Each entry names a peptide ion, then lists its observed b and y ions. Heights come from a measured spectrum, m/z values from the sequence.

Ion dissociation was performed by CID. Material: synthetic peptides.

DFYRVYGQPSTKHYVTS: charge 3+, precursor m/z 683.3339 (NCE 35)
<peaks>
m/z 207.098, intensity 4.0, label y2
m/z 263.103, intensity 4.0, label b2
m/z 418.219, intensity 1.0, label y7++
m/z 422.703, intensity 3.0, label b6++
m/z 451.214, intensity 3.0, label b7++
m/z 510.261, intensity 16.0, label y9++
m/z 515.243, intensity 13.0, label b8++
m/z 582.267, intensity 12.0, label b4
m/z 602.801, intensity 2.0, label y11++
m/z 606.288, intensity 8.0, label y5
m/z 607.285, intensity 3.0, label b10++
m/z 657.809, intensity 1.0, label b11++
m/z 734.383, intensity 3.0, label y6
m/z 790.386, intensity 10.0, label b13++
m/z 811.918, intensity 2.0, label y14++
m/z 835.431, intensity 4.0, label y7
m/z 844.399, intensity 13.0, label b6
m/z 871.918, intensity 24.0, label b14++
m/z 893.450, intensity 14.0, label y15++
m/z 901.420, intensity 7.0, label b7
m/z 921.452, intensity 100.0, label b15++
m/z 922.463, intensity 37.0, label y8
m/z 971.976, intensity 5.0, label b16++
m/z 1019.516, intensity 18.0, label y9
m/z 1029.479, intensity 40.0, label b8
</peaks>

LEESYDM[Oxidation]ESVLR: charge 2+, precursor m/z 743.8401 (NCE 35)
<peaks>
m/z 243.134, intensity 21.0, label b2
m/z 288.203, intensity 27.0, label y2
m/z 372.177, intensity 16.0, label b3
m/z 387.271, intensity 19.0, label y3
m/z 433.208, intensity 2.0, label y7++
m/z 459.209, intensity 9.0, label b4
m/z 474.303, intensity 37.0, label y4
m/z 514.740, intensity 7.0, label y8++
m/z 558.255, intensity 4.0, label y9++
m/z 603.346, intensity 29.0, label y5
m/z 622.777, intensity 55.0, label y10++
m/z 687.298, intensity 9.0, label y11++
m/z 750.381, intensity 26.0, label y6
m/z 865.408, intensity 100.0, label y7
m/z 884.334, intensity 6.0, label b7
m/z 1013.377, intensity 11.0, label b8
m/z 1028.472, intensity 57.0, label y8
m/z 1100.409, intensity 8.0, label b9
m/z 1115.504, intensity 86.0, label y9
m/z 1199.477, intensity 14.0, label b10
m/z 1244.546, intensity 63.0, label y10
m/z 1312.561, intensity 13.0, label b11
m/z 1373.589, intensity 2.0, label y11
</peaks>

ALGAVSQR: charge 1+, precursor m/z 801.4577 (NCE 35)
<peaks>
m/z 242.150, intensity 29.4, label b3
m/z 303.178, intensity 41.2, label y2
m/z 313.187, intensity 79.4, label b4
m/z 390.210, intensity 30.9, label y3
m/z 412.255, intensity 67.6, label b5
m/z 489.278, intensity 32.3, label y4
m/z 499.287, intensity 22.1, label b6
m/z 560.315, intensity 10.3, label y5
m/z 617.337, intensity 100.0, label y6
m/z 627.346, intensity 41.2, label b7
m/z 730.421, intensity 7.4, label y7
</peaks>

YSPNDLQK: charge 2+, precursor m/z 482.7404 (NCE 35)
<peaks>
m/z 251.103, intensity 31.0, label b2
m/z 252.145, intensity 2.0, label y4++
m/z 357.693, intensity 100.0, label y6++
m/z 388.255, intensity 3.0, label y3
m/z 401.209, intensity 3.0, label y7++
m/z 577.225, intensity 2.0, label b5
m/z 714.378, intensity 85.0, label y6
m/z 801.410, intensity 4.0, label y7
m/z 818.368, intensity 2.0, label b7
</peaks>

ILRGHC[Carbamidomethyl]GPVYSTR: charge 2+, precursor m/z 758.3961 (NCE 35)
<peaks>
m/z 227.175, intensity 4.1, label b2
m/z 276.167, intensity 5.2, label y2
m/z 361.695, intensity 4.1, label y6++
m/z 363.199, intensity 9.3, label y3
m/z 369.197, intensity 3.1, label b6++
m/z 383.277, intensity 27.8, label b3
m/z 397.708, intensity 9.3, label b7++
m/z 440.298, intensity 7.2, label b4
m/z 446.235, intensity 6.2, label b8++
m/z 470.221, intensity 7.2, label y8++
m/z 495.769, intensity 30.9, label b9++
m/z 526.262, intensity 22.7, label y4
m/z 538.751, intensity 11.3, label y9++
m/z 567.261, intensity 9.3, label y10++
m/z 577.357, intensity 61.9, label b5
m/z 620.816, intensity 12.4, label b11++
m/z 645.312, intensity 24.7, label y11++
m/z 671.340, intensity 12.4, label b12++
m/z 701.854, intensity 13.4, label y12++
m/z 722.383, intensity 24.7, label y6
m/z 737.388, intensity 25.8, label b6
m/z 779.405, intensity 53.6, label y7
m/z 794.409, intensity 21.7, label b7
m/z 891.462, intensity 3.1, label b8
m/z 939.435, intensity 61.9, label y8
m/z 990.530, intensity 29.9, label b9
m/z 1076.494, intensity 29.9, label y9
m/z 1133.516, intensity 100.0, label y10
m/z 1153.594, intensity 28.9, label b10
m/z 1240.625, intensity 4.1, label b11
m/z 1341.673, intensity 20.6, label b12
</peaks>

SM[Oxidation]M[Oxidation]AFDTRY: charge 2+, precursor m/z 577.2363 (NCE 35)
<peaks>
m/z 182.081, intensity 2.0, label y1
m/z 235.075, intensity 9.0, label b2
m/z 338.182, intensity 23.0, label y2
m/z 382.110, intensity 10.0, label b3
m/z 439.230, intensity 39.0, label y3
m/z 453.147, intensity 14.0, label b4
m/z 460.203, intensity 5.0, label y7++
m/z 486.699, intensity 100.0, label b8++
m/z 533.720, intensity 4.0, label y8++
m/z 554.257, intensity 28.0, label y4
m/z 600.216, intensity 8.0, label b5
m/z 701.325, intensity 24.0, label y5
m/z 715.243, intensity 17.0, label b6
m/z 772.362, intensity 20.0, label y6
m/z 816.290, intensity 3.0, label b7
m/z 919.398, intensity 31.0, label y7
m/z 972.391, intensity 2.0, label b8
</peaks>

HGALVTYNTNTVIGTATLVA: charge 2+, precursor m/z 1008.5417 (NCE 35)
<peaks>
m/z 379.209, intensity 1.3, label b4
m/z 478.277, intensity 2.5, label b5
m/z 632.361, intensity 2.5, label y7
m/z 692.865, intensity 5.1, label b13++
m/z 721.375, intensity 2.5, label b14++
m/z 742.388, intensity 3.8, label b7
m/z 745.445, intensity 6.3, label y8
m/z 771.899, intensity 7.6, label b15++
m/z 807.418, intensity 5.1, label b16++
m/z 844.514, intensity 5.1, label y9
m/z 856.431, intensity 5.1, label b8
m/z 857.942, intensity 11.4, label b17++
m/z 914.484, intensity 13.9, label b18++
m/z 945.562, intensity 2.5, label y10
m/z 957.479, intensity 10.1, label b9
m/z 964.018, intensity 100.0, label b19++
m/z 1071.522, intensity 2.5, label b10
m/z 1172.569, intensity 2.5, label b11
m/z 1271.638, intensity 13.9, label b12
m/z 1274.695, intensity 2.5, label y13
m/z 1384.722, intensity 20.3, label b13
m/z 1441.743, intensity 1.3, label b14
m/z 1542.791, intensity 2.5, label b15
m/z 1613.828, intensity 2.5, label b16
</peaks>

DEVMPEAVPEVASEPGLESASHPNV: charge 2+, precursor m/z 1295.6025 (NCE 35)
<peaks>
m/z 624.310, intensity 2.0, label y6
m/z 711.342, intensity 4.0, label y7
m/z 772.318, intensity 7.0, label b7
m/z 840.385, intensity 3.0, label y8
m/z 860.413, intensity 3.0, label y17++
m/z 871.387, intensity 33.0, label b8
m/z 1009.987, intensity 3.0, label y20++
m/z 1010.490, intensity 3.0, label y10
m/z 1058.513, intensity 49.0, label y21++
m/z 1097.482, intensity 2.0, label b10
m/z 1107.543, intensity 59.0, label y11
m/z 1124.034, intensity 14.0, label y22++
m/z 1180.042, intensity 1.0, label b23++
m/z 1196.550, intensity 9.0, label b11
m/z 1236.585, intensity 6.0, label y12
m/z 1238.089, intensity 5.0, label y24++
m/z 1267.588, intensity 6.0, label b12
m/z 1323.618, intensity 13.0, label y13
m/z 1354.620, intensity 2.0, label b13
m/z 1394.655, intensity 20.0, label y14
m/z 1483.662, intensity 15.0, label b14
m/z 1493.723, intensity 5.0, label y15
m/z 1719.818, intensity 100.0, label y17
m/z 1818.887, intensity 6.0, label y18
m/z 1879.863, intensity 1.0, label b18
m/z 1889.924, intensity 3.0, label y19
</peaks>